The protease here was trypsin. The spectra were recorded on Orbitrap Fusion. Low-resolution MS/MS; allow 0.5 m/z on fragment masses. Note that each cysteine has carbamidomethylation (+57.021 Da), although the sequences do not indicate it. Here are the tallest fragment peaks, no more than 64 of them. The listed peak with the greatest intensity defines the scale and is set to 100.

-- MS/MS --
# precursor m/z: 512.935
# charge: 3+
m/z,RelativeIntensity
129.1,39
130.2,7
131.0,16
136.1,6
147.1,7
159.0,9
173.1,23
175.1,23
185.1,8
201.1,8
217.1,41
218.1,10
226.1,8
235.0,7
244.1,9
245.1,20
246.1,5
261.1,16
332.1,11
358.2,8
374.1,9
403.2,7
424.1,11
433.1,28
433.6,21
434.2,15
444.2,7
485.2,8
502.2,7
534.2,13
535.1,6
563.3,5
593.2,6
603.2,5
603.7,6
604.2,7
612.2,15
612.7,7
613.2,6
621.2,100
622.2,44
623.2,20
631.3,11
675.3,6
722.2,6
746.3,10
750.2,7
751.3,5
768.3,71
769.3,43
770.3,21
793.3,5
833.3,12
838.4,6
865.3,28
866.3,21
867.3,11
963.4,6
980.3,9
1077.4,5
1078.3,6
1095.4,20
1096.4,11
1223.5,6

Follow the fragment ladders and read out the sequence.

The precursor appears at m/z 512.935 with charge 3+; its neutral mass is 1535.783 Da.

y series (read from the C-terminus; start 19.018, water plus a proton):
y1 147.1: +128.1 = K/Q
y2 261.1: +114.0 = N
y3 374.1: +113.0 = L/I
y4 502.2: +128.1 = K/Q
y5 631.3: +129.1 = E
y6 746.3: +115.0 = D
y7 833.3: +87.0 = S
y8 980.3: +147.0 = F
y9 1095.4: +115.1 = D
y10 1223.5: +128.1 = K/Q
Gap from the last y ion to MH+: 313.3 = a gap of unknown composition

Partial sequence: [313.3](K/Q)DFSDE(K/Q)LN(K/Q). Each L may be isoleucine.

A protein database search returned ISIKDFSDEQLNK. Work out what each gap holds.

313.3: ISI, 313.200 by calculation
Peptide mass: 1535.783 Da (calculated).

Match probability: 99%
Peak labels:
147.1  y1
261.1  y2
131.0  y2(2+)
374.1  y3
502.2  y4
631.3  y5
746.3  y6
833.3  y7
980.3  y8
1095.4  y9
1223.5  y10
612.2  y10(2+)
201.1  b2
129.1  y1-18
244.1  y2-17
485.2  y4-17
963.4  y8-17
1077.4  y9-18
1078.3  y9-17
424.1  b4-18
173.1  a2
1096.4  y9 M+1